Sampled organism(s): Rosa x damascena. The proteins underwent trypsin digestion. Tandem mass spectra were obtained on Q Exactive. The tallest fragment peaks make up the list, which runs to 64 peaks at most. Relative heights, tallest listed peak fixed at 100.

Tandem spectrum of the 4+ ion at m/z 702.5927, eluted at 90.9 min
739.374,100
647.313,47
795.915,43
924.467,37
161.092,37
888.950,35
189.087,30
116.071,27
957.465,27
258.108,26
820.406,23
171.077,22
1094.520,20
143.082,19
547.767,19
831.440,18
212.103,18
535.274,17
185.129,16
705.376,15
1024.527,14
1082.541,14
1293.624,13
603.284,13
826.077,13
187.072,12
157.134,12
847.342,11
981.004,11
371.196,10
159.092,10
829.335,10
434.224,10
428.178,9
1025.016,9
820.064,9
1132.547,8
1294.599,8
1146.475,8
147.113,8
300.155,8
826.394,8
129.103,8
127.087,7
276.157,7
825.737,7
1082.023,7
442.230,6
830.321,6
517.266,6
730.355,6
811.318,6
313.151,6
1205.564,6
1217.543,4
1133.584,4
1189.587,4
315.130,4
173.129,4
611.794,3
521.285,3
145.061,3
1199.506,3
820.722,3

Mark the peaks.
129.103 y(1)-18, 145.061 internal SG, 147.113 y(1), 157.134 internal LA-28, 161.092 a(2), 171.077 b(2)-18, 185.129 internal LA, 187.072 internal AD, 189.087 b(2), 212.103 internal PN, 258.108 b(3)-18, 276.157 y(2), 300.155 internal LAD, 313.151 internal PNT, 315.130 b(4)-18, 371.196 internal LADA, 428.178 internal PNTD, 434.224 y(4), 517.266 y(5)-18, 535.274 y(5), 547.767 y(10)^2+, 603.284 y(11)-17^2+, 611.794 y(11)^2+, 647.313 y(12)^2+, 705.376 y(7), 739.374 y(14)^2+, 795.915 y(15)^2+, 820.406 y(8), 825.737 y(24)^3+, 826.077 y(24)^3+ isotope, 829.335 b(9)-18, 830.321 b(9)-17, 831.440 y(16)^2+, 847.342 b(9), 888.950 y(17)^2+, 924.467 y(18)^2+, 957.465 y(9), 981.004 y(19)^2+, 1024.527 y(20)^2+, 1082.023 y(21)^2+, 1094.520 y(10), 1132.547 y(22)^2+, 1146.475 b(12), 1189.587 y(23)^2+, 1199.506 b(13)-18, 1205.564 y(11)-17, 1217.543 b(13), 1293.624 y(12)

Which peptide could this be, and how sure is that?
STSGPNTDSLADALAIAQHHDAVTGTEK
Estimated confidence: almost certain, 99%

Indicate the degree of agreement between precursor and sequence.
The expected m/z is 702.5915, making the error +1.7 ppm.

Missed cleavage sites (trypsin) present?
Missed sites: 0.